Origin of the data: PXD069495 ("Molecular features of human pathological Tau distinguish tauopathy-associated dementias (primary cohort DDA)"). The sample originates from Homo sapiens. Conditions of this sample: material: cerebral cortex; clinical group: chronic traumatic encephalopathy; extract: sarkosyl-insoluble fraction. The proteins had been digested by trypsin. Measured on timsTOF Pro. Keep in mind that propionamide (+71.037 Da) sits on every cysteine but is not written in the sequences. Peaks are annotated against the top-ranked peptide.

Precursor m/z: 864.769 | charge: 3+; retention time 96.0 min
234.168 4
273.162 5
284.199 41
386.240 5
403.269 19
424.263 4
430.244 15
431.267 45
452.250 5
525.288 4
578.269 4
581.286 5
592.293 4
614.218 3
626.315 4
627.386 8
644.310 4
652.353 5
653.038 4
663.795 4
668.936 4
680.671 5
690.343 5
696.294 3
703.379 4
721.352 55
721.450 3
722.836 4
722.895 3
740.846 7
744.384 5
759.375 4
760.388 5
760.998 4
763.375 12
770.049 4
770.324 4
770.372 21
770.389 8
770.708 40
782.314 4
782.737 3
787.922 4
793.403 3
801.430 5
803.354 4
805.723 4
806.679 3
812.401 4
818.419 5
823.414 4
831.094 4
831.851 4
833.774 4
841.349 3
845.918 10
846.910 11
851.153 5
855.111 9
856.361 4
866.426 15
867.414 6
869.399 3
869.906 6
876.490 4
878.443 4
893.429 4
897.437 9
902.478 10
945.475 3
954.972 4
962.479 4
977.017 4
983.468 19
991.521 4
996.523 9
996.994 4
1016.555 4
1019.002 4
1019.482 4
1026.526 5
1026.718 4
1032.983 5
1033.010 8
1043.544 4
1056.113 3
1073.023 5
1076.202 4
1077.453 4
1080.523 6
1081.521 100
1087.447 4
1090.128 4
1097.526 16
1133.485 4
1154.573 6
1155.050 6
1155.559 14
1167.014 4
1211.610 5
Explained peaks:
m/z 430.244: y4
m/z 856.361: y7
m/z 578.269: y10²⁺
m/z 740.846: y13²⁺
m/z 845.918: y15²⁺
m/z 983.468: y17²⁺
m/z 1032.983: y18²⁺
m/z 1081.521: y19²⁺
m/z 1155.050: y20²⁺
m/z 770.372: y20³⁺
m/z 1211.610: y21²⁺
m/z 284.199: b3
m/z 431.267: b4
m/z 627.386: b6
m/z 801.430: b7
m/z 902.478: b8
m/z 1073.023: b19-H2O²⁺
m/z 403.269: a4
m/z 770.708: y20³⁺ iso1
m/z 1155.559: y20²⁺ iso1
Plausible peptides:
#1 GLLFPVCTPLPVEGELCHDPASR (prob. 0.99)
PTMs: only the fixed ones; Calculated monoisotopic mass: 2591.2876 Da; Matched intensity: 47%; Measured neutral mass: 2591.285 Da; Stretches of unproven order: G1-L2, P9-L10, P11-E13, G14-L16, C17-D19, P20-R23